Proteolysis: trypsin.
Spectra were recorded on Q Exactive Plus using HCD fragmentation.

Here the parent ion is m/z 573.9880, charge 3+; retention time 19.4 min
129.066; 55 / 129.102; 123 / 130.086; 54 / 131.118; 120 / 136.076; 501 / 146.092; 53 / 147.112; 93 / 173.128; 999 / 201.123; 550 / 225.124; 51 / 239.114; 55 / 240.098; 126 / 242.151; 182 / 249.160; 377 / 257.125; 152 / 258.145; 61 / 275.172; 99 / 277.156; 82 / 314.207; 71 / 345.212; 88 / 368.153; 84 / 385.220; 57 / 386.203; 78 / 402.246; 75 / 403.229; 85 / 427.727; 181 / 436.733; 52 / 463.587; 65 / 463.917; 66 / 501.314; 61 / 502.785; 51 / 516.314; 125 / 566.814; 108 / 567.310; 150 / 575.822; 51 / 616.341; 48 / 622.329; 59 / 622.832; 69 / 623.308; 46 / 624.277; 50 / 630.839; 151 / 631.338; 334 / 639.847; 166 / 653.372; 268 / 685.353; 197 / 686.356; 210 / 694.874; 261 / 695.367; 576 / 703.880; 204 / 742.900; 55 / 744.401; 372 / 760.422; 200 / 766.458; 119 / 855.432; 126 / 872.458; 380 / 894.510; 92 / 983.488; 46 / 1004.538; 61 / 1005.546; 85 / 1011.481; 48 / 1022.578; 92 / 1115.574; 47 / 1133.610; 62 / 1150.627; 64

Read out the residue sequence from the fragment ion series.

The precursor ion at m/z 573.9880 carries charge 3+, so its neutral mass is 1718.942 Da.

Take water plus a proton (19.018) as the start and read the y series from the C-terminus:
y1 147.112: +128.094 = K
y2 275.172: +128.060 = Q
y3 403.229: +128.057 = Q
y4 516.314: +113.085 = L/I
y5 653.372: +137.058 = H
y6 766.458: +113.086 = L/I
y7 894.510: +128.052 = Q
y8 1022.578: +128.068 = Q
y9 1150.627: +128.049 = Q
What is left from the last y ion to MH+: 569.32 = a gap that this step does not resolve

b series, read from the N-terminus, starting from a proton (1.007):
b2 201.123: +200.116 = perhaps L/I + S, or T + V (order unknown)
b3 314.207: +113.084 = L/I

Joining the ladders at b 314.207 and y 1150.627: 256.12 = perhaps Q + Q

That gives <200.116>L<256.12>QQQLHLQQK; these steps do not settle the rest. L is written for L/I.

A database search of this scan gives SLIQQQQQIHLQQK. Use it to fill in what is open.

SL weighs 200.116, for the gap of 200.116.
QQ weighs 256.117, for the gap of 256.12.
The whole peptide comes to 1718.943 Da, against 1718.942 measured.

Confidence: secure, 99%
Interpreted peaks: y1-H2O+ at 129.102; y1-NH3+ at 130.086; y1+ at 147.112; a2+ at 173.128; b2+ at 201.123; IQ internal at 242.151; QQ internal at 257.125; y2-NH3+ at 258.145; y2+ at 275.172; b3+ at 314.207; y3-H2O+ at 385.220; y3-NH3+ at 386.203; y3+ at 403.229; y4+ at 516.314; y9-NH3++ at 567.310; y9++ at 575.822; y10-NH3++ at 631.338; y10++ at 639.847; y5+ at 653.372; y11-NH3++ at 695.367; y11++ at 703.880; y12++ at 760.422; y6+ at 766.458; y7+ at 894.510; y8-NH3+ at 1005.546; y8+ at 1022.578; y9-NH3+ at 1133.610; y9+ at 1150.627